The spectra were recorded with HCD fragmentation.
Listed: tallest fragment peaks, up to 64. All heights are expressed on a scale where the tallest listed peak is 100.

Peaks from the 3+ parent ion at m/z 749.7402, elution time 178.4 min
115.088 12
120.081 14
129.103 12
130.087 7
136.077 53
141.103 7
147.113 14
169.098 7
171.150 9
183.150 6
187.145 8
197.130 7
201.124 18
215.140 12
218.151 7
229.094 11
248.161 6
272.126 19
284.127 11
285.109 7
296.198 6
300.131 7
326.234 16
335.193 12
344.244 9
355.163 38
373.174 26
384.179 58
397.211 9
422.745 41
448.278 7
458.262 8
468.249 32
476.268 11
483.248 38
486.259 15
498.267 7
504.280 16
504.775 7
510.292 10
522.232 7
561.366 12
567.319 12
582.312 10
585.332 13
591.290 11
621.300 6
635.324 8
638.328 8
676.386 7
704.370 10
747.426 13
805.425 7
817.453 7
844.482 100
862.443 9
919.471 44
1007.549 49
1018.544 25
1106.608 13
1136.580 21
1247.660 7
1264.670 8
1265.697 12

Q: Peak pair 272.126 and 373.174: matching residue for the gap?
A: The difference is 101.048, which corresponds to threonine (T), residue mass 101.048.

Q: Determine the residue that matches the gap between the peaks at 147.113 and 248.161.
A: They sit 101.048 apart, and that matches threonine (T) (residue mass 101.048).

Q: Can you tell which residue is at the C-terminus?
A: It is lysine (K).

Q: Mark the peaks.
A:
ion	m/z
y8	844.482
immonium Y	136.077
y9	1007.549
y8(2+)	422.745
b4-18	355.163
b5-18	468.249
b4	373.174
b3	272.126
int. VT	201.124
y9(2+)	504.280
b5	486.259
y1	147.113
y10	1106.608
y7	747.426
b6	585.332
int. TI	215.140
y3	335.193
y1-18	129.103
b6-18	567.319
y5	561.366
int. NN	229.094
int. PAD	284.127
int. PADLL	510.292
int. PADL	397.211
y12	1264.670
a5	458.262
int. TI-28	187.145
y6	676.386
y1-17	130.087
int. PA	169.098
int. TI-18	197.130
y4	448.278
int. NNA	300.131
int. PA-28	141.103
y12-17	1247.660
y2	248.161

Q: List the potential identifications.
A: {"GDVTIVVNNAGTVYPADLLSTK": "99%"}

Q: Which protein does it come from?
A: 17-beta-hydroxysteroid dehydrogenase 13 (HSD17B13, Q7Z5P4), residues 112 to 133.

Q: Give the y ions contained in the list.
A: y1, y2, y3, y4, y5, y6, y7, y8, y9, y10 and y12.